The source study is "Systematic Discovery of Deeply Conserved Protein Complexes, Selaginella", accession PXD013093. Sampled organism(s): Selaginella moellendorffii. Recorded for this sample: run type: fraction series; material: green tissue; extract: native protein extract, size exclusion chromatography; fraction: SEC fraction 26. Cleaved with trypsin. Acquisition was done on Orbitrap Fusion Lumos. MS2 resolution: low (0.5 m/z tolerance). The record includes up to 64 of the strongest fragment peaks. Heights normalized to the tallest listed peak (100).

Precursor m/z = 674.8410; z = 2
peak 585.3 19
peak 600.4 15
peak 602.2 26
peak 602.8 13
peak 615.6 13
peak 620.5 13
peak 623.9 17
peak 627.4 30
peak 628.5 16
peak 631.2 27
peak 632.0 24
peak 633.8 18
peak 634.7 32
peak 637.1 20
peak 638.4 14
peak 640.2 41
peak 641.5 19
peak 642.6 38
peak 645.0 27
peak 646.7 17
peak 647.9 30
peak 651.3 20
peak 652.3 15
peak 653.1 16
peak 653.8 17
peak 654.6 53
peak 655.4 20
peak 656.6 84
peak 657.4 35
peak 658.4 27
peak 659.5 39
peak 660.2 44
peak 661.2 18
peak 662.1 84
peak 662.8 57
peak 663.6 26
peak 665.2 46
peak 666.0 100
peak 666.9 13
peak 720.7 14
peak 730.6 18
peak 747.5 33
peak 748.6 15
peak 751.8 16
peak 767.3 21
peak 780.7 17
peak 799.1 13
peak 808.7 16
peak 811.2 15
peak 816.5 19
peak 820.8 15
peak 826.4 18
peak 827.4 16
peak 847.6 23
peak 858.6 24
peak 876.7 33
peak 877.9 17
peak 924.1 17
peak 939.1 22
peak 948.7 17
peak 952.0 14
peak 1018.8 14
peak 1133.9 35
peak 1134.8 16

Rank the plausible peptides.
{"SKDAAENAASSVAK": "95%"}

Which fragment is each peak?
666.0 = parent-H2O++ | 1133.9 = y12 | 747.5 = y8 | 876.7 = y9 | 858.6 = b9 or y9-H2O | 585.3 = b6-NH3 | 1134.8 = y12 isotope | 748.6 = y8 isotope | 1018.8 = y11